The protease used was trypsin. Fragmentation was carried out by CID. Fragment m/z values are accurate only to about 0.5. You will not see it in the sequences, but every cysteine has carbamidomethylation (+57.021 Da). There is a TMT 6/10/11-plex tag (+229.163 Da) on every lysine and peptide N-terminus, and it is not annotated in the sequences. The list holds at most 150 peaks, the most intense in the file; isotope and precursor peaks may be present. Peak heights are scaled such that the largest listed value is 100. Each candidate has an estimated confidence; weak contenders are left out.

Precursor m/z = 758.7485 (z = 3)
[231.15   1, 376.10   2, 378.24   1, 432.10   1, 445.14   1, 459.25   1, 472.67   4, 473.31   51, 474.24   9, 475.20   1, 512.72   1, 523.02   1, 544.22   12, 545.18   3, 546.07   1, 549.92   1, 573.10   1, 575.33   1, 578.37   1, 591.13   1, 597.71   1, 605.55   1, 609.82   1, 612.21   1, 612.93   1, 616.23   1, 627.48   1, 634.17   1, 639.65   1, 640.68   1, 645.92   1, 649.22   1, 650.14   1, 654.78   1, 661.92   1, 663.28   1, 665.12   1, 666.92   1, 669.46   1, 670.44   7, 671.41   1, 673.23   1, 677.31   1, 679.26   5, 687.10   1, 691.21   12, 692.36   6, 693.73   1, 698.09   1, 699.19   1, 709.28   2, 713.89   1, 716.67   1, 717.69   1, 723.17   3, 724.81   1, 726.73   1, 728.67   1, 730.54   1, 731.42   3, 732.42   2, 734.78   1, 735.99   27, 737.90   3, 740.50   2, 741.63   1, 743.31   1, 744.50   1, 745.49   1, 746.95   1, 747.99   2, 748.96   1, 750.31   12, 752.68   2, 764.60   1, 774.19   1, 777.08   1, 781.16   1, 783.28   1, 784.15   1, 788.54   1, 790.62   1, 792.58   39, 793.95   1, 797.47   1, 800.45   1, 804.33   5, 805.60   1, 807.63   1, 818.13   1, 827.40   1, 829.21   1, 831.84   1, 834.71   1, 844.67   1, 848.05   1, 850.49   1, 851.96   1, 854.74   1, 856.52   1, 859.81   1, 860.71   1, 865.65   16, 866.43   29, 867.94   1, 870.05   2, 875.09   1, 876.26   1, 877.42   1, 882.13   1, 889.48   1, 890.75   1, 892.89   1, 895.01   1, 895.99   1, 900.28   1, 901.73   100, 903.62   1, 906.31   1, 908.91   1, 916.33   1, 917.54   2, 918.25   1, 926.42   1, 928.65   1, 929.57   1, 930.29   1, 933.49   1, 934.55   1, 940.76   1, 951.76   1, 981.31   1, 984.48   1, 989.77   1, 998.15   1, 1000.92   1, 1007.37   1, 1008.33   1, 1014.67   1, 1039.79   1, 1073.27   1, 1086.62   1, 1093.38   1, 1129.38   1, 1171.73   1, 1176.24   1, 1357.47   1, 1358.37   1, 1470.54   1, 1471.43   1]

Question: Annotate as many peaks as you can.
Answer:
- 473.31: y2+
- 544.22: y3+
- 917.54: y6+
- 679.26: b9++
- 866.43: b12++
- 901.73: b13++
- 670.44: b9-H2O++
- 691.21: b4+ or y4+
- 735.99: y10++ or b10++
- 792.58: y11++ or b11++
- 474.24: y2+ isotope
- 545.18: y3+ isotope

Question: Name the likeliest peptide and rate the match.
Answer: YPNSLECTYIIFAPK
Confidence in the match: high

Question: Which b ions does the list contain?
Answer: b9, b12 and b13.